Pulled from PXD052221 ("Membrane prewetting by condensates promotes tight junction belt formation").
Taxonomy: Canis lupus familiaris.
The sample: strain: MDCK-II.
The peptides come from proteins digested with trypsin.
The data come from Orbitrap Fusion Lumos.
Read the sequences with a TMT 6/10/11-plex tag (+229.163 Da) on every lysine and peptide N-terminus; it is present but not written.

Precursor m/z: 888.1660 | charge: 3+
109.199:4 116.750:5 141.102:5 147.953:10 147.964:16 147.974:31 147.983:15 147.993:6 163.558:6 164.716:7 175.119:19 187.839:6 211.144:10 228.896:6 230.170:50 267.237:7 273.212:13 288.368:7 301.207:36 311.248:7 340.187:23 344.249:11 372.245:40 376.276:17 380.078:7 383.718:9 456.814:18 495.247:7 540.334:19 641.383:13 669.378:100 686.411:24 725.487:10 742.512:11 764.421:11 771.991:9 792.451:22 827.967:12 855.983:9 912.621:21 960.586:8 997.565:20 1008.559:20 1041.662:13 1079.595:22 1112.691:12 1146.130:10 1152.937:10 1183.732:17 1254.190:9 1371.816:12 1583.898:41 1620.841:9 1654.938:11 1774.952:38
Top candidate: AAPAEPLEAPDSTAAEGLPLKR
Match probability: 0.99
Modifications: only the fixed ones
Chemical formula: C112[13C]8H198N28[15N]2O37
Calculated mass: 2661.4743 Da
Precursor error: +0.7 ppm
Bonds covered: 13 of 21
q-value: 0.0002
Protein's organism: Canis lupus
Neutral mass: 2661.476 Da
Order not fixed by the main ion series: P3-A4, P6-E8, P10-D11, S12-T13, G17-L18, P19-K21
Ion assignments: {"175.119": "y_1", "211.144": "int(PL)", "230.170": "tag ion", "273.212": "a_1", "301.207": "b_1", "340.187": "int(EPL)", "344.249": "a_2", "372.245": "b_2", "456.814": "y_6 2+", "540.334": "b_4", "641.383": "a_5", "669.378": "b_5", "686.411": "y_11 2+", "725.487": "y_4-NH3", "742.512": "y_4", "764.421": "y_20 3+", "792.451": "y_13 2+", "827.967": "y_14 2+", "912.621": "y_6", "997.565": "y_17 2+", "1008.559": "b_8", "1041.662": "y_7", "1079.595": "b_9", "1112.691": "y_8", "1146.130": "y_20 2+", "1183.732": "y_9", "1371.816": "y_11", "1583.898": "y_13", "1654.938": "y_14"}